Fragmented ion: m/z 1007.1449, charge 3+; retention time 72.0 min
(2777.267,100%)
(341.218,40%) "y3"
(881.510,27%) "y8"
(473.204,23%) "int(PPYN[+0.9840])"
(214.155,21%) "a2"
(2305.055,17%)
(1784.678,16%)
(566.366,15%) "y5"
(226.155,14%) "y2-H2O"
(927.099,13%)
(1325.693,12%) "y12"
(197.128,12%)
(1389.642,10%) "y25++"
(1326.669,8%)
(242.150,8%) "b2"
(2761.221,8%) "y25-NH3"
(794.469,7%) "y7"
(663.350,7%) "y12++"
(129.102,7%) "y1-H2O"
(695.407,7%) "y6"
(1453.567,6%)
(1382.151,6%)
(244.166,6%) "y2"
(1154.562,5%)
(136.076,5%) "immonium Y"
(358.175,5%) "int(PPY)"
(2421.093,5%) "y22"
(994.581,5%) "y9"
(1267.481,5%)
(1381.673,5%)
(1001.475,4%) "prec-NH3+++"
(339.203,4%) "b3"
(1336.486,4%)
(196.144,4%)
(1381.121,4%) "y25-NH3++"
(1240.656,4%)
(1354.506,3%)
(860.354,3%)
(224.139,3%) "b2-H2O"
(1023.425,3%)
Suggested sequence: QLPPYN[+0.9840]GWGSYEDSVGNC[+57.0215]ISVEPKPPK
Confidence: 75%
Also possible: other (confidence 25%)

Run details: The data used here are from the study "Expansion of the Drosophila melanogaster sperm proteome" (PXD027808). The sample material stems from Drosophila melanogaster. Sample details: strain: w1118; material: sperm from seminal vesicles; time: 7 days old; medium: cornmeal medium. Protein cleavage by trypsin. Source instrument: Q Exactive.